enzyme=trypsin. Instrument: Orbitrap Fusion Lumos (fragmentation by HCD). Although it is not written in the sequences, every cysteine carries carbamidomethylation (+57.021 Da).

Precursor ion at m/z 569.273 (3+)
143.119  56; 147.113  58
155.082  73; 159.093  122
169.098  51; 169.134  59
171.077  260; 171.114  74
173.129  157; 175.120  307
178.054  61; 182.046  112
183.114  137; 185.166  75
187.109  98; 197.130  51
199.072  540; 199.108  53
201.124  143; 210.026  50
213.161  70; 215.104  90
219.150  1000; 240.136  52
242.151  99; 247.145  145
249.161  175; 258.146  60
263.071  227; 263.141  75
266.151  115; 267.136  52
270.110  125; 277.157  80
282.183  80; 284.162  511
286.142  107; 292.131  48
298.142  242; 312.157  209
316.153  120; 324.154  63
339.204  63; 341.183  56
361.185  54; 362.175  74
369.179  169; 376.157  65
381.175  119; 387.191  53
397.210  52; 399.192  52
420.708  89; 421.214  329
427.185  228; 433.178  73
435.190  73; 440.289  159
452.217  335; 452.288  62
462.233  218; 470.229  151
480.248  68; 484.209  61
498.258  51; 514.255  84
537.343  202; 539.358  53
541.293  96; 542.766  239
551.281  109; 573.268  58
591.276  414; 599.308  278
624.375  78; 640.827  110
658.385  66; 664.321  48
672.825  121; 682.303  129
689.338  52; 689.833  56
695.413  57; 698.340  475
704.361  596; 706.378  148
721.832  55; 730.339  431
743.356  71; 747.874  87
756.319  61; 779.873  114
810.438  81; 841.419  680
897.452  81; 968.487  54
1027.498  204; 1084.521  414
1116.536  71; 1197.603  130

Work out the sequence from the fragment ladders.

Neutral precursor mass: 1704.797 Da, from m/z 569.273 at charge 3+.

Starting from water plus a proton (19.018), the y series reads from the C-terminus:
y1 175.120: +156.102 = R
y(n) 361.185: +186.065 = maybe W, or A + D, or E + G; order not shown
y(n) 462.233: +101.048 = T
y(n) 591.276: +129.043 = E
y(n) 704.361: +113.085 = L/I
y(n) 841.419: +137.058 = H
y(n) 1027.498: +186.079 = W
y(n) 1084.521: +57.023 = G
y(n) 1197.603: +113.082 = L/I
Step from the last y ion to MH+: 508.20 = a gap of unknown composition

For the b series, read from the N-terminus and start from a proton (1.007):
b2 247.145: +246.138 = maybe F + V; order not shown
b3 362.175: +115.030 = D

From b 362.175, y 1197.603 and the neutral mass: 147.03 = M(+15.99)

Partial sequence: [246.138]DM[+15.9949]LGWHLET[186.065]R. L stands for leucine or isoleucine, which have the same mass.

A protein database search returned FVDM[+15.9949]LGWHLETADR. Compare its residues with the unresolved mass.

246.138 = FV (calculated 246.137)
186.065 = AD (calculated 186.064)
The whole peptide comes to 1704.793 Da, against 1704.797 measured.

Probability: 0.99
Peak labels: 175.12: y1; 361.19: y3; 462.23: y4; 591.28: y5; 704.36: y6; 841.42: y7; 421.21: y7^2; 1027.50: y8; 514.26: y8^2; 1084.52: y9; 542.77: y9^2; 1197.60: y10; 599.31: y10^2; 672.83: y11^2; 730.34: y12^2; 779.87: y13^2; 247.15: b2; 362.18: b3; 573.27: y5-H2O; 640.83: y11-CH4SO^2; 698.34: y12-CH4SO^2; 721.83: y12-NH3^2; 747.87: y13-CH4SO^2; 219.15: a2; 143.12: internal LG-CO; 171.11: internal LG; 187.11: internal VD-CO; 215.10: internal VD; 263.07: internal DM[+15.9949]; 376.16: internal DM[+15.9949]L; 433.18: internal DM[+15.9949]LG; 159.09: W immonium
Apparently also in the isolation window: IQVVVLSASDASPPPVK (3+), giving 147.11: y1; 242.15: b2; 440.29: b4; 537.34: y5; 539.36: b5; 624.38: y6; 695.41: y7; 810.44: y8